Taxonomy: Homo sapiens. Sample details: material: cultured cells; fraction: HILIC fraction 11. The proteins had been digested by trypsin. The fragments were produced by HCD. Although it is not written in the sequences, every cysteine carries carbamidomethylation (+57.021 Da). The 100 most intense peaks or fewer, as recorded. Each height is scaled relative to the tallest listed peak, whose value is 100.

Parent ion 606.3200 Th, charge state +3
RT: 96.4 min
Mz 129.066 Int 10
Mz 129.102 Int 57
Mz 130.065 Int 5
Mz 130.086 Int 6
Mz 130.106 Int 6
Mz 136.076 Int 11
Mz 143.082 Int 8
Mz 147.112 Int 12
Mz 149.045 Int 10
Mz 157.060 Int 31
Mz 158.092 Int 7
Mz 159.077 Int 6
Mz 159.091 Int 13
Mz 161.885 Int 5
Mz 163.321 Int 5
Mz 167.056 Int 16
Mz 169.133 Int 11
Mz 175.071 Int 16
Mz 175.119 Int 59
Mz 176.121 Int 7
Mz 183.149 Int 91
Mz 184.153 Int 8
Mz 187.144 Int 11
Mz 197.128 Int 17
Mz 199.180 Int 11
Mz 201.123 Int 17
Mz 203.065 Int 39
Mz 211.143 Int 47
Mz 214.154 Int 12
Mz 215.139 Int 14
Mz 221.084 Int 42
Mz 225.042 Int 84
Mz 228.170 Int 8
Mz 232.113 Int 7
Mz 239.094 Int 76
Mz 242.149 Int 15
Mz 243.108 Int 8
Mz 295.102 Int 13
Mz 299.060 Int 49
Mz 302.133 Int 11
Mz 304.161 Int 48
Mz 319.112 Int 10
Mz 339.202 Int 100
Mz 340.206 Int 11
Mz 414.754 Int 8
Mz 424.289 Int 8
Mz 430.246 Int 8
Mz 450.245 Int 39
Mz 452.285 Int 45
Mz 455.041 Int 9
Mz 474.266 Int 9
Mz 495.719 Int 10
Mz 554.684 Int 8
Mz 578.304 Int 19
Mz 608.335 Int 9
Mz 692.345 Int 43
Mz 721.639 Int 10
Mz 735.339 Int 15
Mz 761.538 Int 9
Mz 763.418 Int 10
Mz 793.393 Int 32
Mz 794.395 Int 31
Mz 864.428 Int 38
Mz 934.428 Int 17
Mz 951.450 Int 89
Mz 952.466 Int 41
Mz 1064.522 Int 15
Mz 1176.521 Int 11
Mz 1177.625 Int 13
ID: SDVPIQLLSATNQFQR (90%)
PTMs: none; Elemental formula: C79H129N23O26; Theoretical neutral mass: 1815.9479 Da; Precursor mass error: -5.4 ppm; Share of listed intensity explained: 33%; Backbone bonds with an ion: 9 of 15; Species: Homo sapiens; Precursor neutral mass: 1815.938 Da
Peaks accounted for: 175.119 [y1] | 450.245 [y3] | 578.304 [y4] | 692.345 [y5] | 793.393 [y6] | 864.428 [y7] | 1177.625 [y10] | 203.065 [b2] | 302.133 [b3] | 158.092 [y1-NH3] | 934.428 [y8-NH3] | 175.071 [a2] | 339.202 [PIQ internal] | 452.285 [PIQL internal] | 176.121 [y1 isotope] | 340.206 [PIQ internal isotope] | 794.395 [y6 isotope]